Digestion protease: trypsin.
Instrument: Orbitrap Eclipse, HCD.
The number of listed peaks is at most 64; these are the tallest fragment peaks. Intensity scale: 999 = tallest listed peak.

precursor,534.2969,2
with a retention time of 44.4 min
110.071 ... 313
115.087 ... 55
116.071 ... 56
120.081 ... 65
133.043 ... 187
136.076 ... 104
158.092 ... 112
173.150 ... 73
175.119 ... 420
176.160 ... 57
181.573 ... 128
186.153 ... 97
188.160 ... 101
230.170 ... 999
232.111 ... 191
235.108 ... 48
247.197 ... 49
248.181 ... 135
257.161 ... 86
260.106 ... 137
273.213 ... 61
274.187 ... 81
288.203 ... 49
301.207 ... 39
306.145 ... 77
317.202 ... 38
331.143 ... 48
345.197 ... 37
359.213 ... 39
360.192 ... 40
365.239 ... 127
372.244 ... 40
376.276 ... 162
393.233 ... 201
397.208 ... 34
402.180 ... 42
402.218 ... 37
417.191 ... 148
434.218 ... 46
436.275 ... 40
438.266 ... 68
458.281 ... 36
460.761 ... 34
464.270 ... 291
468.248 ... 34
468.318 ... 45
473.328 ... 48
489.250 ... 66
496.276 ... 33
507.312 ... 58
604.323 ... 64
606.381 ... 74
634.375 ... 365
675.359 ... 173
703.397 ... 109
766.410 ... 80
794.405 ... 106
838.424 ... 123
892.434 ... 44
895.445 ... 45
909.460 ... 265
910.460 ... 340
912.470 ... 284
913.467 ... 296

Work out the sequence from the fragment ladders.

Charge 2+ and m/z 534.2969 put the neutral mass of the precursor at 1066.579 Da.

y series, C-terminal residue first, counted from water plus a proton (19.018):
y1 175.119: +156.101 = R
y2 274.187: +99.068 = V
y3 434.218: +160.031 = C(+57.02)
y5 604.323: +170.105 = maybe A + V, or G + L/I; order not shown
y6 675.359: +71.036 = A
The whole peptide (MH+) lies 392.23 above the last y ion, matching Y with the terminal +229.16

Take a proton (1.007) as the start and read the b series from the N-terminus:
b1 393.233: +392.226 = Y with the terminal +229.16
b2 464.270: +71.037 = A
b4 634.375: +170.105 = maybe A + V, or G + L/I; order not shown
b5 794.405: +160.030 = C(+57.02)
Delta mass, final b ion to full peptide (MH+ minus water): 255.17 = maybe R + V; order not shown

From these steps alone: [TMT6plex]-YA[170.105]C[Carbamidomethyl]VR.

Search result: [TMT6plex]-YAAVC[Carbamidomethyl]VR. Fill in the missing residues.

- AV: calculated 170.106, observed 170.105
The whole peptide comes to 1066.580 Da, against 1066.579 measured.

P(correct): 98%
Matched peaks: 175.119 -> y1 | 274.187 -> y2 | 434.218 -> y3 | 604.323 -> y5 | 675.359 -> y6 | 393.233 -> b1 | 464.270 -> b2 | 634.375 -> b4 | 794.405 -> b5 | 158.092 -> y1-NH3 | 257.161 -> y2-NH3 | 417.191 -> y3-NH3 | 365.239 -> a1 | 436.275 -> a2 | 507.312 -> a3 | 606.381 -> a4 | 766.410 -> a5 | 331.143 -> int. AVC[Carbamidomethyl] | 402.180 -> int. AAVC[Carbamidomethyl] | 133.043 -> Imm-C(cam) | 136.076 -> Imm-Y | 230.170 -> cleaved tag